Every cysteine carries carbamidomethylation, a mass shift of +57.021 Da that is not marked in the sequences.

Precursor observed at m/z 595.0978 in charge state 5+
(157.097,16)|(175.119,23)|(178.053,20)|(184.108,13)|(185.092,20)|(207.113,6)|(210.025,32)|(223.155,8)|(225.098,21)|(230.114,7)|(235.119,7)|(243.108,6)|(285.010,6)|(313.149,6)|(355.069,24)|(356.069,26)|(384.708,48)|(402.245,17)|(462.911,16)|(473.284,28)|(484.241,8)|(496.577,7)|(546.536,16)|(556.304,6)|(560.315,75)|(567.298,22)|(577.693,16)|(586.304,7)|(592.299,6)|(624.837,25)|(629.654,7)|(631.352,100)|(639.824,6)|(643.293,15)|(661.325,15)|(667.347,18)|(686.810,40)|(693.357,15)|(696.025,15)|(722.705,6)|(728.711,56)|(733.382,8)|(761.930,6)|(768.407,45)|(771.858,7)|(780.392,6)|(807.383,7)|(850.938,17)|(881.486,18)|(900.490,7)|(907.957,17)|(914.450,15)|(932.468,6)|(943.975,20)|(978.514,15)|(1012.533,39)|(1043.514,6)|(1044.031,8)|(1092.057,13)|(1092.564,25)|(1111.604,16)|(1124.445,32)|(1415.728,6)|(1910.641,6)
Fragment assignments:
int(PS-CO)	157.097
y(1)	175.119
int(PS)	185.092
int(SH)	225.098
b(3)	230.114
int(HP)	235.119
b(4)-H2O	313.149
y(7)^2	384.708
y(4)	473.284
int(PSLAD)	484.241
y(10)^2	556.304
y(5)	560.315
y(15)^3	567.298
y(11)^2	624.837
y(6)	631.352
y(12)^2	693.357
y(19)^3	696.025
y(7)	768.407
y(8)	881.486
y(16)^2	907.957
y(9)	1012.533
y(20)^2	1092.057
y(20)^2 isotope	1092.564
y(10)	1111.604
Top candidate: AGTTSFSHPSLADGKEHHVMIHASGLQR
Confidence: 0.99
Formula: C127H199N41O40S | Theoretical neutral mass: 2970.4519 Da | Matched intensity: 52% | Bond coverage: 15 of 27 | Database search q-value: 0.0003 | Neutral mass: 2970.453 Da | Residues the ladder does not order: A1-T3, T4-H8, S10-A12, G14-E16, G25-Q27

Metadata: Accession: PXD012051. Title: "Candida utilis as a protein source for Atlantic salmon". The sample was sourced from Salmo salar. Experimental condition: material: blood plasma. The enzyme used for digestion was trypsin. Acquisition instrument: Q Exactive.